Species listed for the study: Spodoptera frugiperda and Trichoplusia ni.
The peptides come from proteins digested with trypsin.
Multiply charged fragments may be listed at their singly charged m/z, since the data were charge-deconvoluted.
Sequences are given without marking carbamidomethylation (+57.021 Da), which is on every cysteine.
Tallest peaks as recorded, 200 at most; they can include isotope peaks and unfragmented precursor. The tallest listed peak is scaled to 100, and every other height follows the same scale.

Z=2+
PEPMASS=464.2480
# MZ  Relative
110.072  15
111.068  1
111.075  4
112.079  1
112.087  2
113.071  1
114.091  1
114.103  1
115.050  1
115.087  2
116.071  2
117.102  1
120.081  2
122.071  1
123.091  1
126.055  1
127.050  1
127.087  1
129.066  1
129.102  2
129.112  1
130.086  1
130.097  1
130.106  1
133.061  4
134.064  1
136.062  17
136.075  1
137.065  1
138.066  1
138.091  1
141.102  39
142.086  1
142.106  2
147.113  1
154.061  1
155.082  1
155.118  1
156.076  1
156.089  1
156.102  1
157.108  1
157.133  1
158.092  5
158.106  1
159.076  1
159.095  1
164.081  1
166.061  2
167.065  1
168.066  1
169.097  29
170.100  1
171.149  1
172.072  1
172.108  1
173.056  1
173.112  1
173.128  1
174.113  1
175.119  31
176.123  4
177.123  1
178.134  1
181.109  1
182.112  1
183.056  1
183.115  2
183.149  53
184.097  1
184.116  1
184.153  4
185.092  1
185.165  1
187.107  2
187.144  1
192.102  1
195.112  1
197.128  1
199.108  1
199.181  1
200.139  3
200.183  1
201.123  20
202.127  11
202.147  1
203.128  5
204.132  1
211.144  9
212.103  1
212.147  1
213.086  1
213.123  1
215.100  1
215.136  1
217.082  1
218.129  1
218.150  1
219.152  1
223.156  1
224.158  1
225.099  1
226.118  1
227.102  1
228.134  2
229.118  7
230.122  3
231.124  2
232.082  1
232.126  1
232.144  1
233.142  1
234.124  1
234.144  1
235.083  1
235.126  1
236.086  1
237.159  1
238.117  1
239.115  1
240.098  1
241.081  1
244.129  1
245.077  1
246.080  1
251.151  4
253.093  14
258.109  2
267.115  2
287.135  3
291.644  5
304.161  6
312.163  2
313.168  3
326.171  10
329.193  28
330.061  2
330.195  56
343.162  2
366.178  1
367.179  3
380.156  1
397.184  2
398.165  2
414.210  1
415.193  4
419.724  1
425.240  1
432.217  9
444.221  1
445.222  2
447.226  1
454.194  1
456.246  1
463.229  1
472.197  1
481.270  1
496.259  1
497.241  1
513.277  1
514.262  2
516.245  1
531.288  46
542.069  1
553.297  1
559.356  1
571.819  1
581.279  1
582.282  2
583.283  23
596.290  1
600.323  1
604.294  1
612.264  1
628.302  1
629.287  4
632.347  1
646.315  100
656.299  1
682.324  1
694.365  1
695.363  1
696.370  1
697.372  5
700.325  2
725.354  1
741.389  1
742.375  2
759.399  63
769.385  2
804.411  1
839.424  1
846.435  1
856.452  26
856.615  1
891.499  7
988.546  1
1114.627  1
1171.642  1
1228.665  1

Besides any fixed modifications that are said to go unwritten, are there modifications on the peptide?
No, none.

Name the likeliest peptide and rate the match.
- APIDVQER - secure

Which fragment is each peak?
112.087,imm(R-NH3)
129.112,imm(R)
141.102,a2
142.106,a2+i
157.108,y1-H2O
158.092,y1-NH3
159.095,y1-NH3+i
169.097,b2
170.100,b2+i
175.119,y1
176.123,y1+i
183.149,internal PI-CO
184.153,internal PI-CO+i
187.107,internal DV-CO
200.139,internal VQ-CO
201.123,internal ID-CO
211.144,internal PI
212.147,internal PI+i
215.100,internal DV
228.134,internal VQ
229.118,internal ID
240.098,internal QE-H2O
258.109,internal QE
287.135,y2-NH3
304.161,y2
326.171,internal PID
343.162,internal DVQ
414.210,y3-H2O
415.193,y3-NH3
419.724,y7-H2O(2+)
425.240,internal PIDV
432.217,y3
456.246,internal IDVQ
513.277,y4-H2O
514.262,y4-NH3
531.288,y4
553.297,internal PIDVQ
628.302,y5-H2O
629.287,y5-NH3
646.315,y5
741.389,y6-H2O
742.375,y6-NH3
759.399,y6
839.424,y7-NH3
856.452,y7

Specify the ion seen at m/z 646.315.
m/z 646.315: y5, the last 5 residues (DVQER), charge 1+.

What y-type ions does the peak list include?
y1, y2, y3, y4, y5, y6 and y7.

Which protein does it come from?
Cryptochrome-1 (LOC118264807, A0A9R0E921, Spodoptera frugiperda), residues 464 to 471; number of other genes with the same peptide: 2.

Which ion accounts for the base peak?
m/z 646.315 is y5: the last 5 residues (DVQER), charge 1+.